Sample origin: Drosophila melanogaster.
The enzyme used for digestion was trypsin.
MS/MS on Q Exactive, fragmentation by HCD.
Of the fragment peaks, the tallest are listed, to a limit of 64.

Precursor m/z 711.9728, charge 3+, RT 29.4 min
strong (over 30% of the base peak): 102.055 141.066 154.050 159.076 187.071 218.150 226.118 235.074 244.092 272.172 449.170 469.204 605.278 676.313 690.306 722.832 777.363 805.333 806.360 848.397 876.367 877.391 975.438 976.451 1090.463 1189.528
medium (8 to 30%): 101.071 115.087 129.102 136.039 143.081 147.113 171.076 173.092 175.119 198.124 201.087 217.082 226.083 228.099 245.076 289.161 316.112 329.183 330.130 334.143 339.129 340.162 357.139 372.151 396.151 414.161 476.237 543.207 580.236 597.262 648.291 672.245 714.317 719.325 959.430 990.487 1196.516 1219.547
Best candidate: ADESGTEPQNEQATAEEEAK
Conf.: 99%
Could also be: n/a
Mods: none | Protein: LD07162p (vig, Q9V426) | Location: 274-293 | Organism: Drosophila melanogaster | Order taken from the database: A1-D2, S4-E7, P8-Q9, N10-E11
Peak annotations:
  848.397 y8
  187.071 b2
  777.363 y7
  102.055 imm(E)
  676.313 y6
  159.076 a2
  218.150 y2
  976.451 y9
  469.204 internal EPQN
  605.278 y5
  722.832 y13^2+
  672.245 b7-H2O
  340.162 internal PQN
  129.102 y1-H2O
  101.071 imm(Q)
  147.113 y1
  476.237 y4
  316.112 b3
  543.207 b6-H2O
  1219.547 y11
  959.430 y9-NH3
  714.317 y13-NH3^2+
  597.262 internal PQNEQ
  329.183 y3-H2O
  330.130 internal AEE
  372.151 internal QNE